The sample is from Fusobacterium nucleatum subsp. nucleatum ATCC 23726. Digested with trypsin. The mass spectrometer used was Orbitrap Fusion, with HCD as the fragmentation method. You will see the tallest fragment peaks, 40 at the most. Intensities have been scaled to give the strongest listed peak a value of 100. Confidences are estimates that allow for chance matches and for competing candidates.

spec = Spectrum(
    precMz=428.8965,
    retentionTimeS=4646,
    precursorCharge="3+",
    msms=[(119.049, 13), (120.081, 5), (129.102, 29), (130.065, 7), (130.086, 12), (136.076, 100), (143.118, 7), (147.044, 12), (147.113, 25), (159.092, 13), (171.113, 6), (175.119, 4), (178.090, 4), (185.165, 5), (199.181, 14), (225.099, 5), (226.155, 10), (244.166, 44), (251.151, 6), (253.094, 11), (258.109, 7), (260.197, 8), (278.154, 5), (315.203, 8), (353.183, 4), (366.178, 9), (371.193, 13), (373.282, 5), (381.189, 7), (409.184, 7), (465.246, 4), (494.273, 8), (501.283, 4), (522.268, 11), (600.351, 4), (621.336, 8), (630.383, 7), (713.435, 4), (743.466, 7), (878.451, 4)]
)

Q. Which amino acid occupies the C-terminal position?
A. Lysine, symbol K.

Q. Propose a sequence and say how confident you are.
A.
1. YGVDHLVWAPK 0.99

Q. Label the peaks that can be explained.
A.
y1-H2O: 129.102
y1-NH3: 130.086
immonium Y: 136.076
y1: 147.113
immonium W: 159.092
int(DH-CO): 225.099
y2-H2O: 226.155
y2: 244.166
int(HL): 251.151
int(DH): 253.094
y3: 315.203
int(DHL): 366.178
int(GVDH): 409.184
int(VDHL): 465.246
y4: 501.283
y5: 600.351
y6: 713.435